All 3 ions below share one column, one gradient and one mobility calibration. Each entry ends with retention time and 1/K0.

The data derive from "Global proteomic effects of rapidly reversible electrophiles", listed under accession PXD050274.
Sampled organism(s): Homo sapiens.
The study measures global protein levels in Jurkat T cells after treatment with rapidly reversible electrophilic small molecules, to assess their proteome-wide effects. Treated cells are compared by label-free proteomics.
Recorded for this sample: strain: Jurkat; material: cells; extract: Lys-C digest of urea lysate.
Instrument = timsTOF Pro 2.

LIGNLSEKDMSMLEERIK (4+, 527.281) RT 35.3 min; 1/K0 = 0.837
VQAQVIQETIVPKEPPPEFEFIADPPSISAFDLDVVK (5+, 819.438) RT 50.7 min; 1/K0 = 1.060
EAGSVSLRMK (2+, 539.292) RT 20.2 min; 1/K0 = 0.886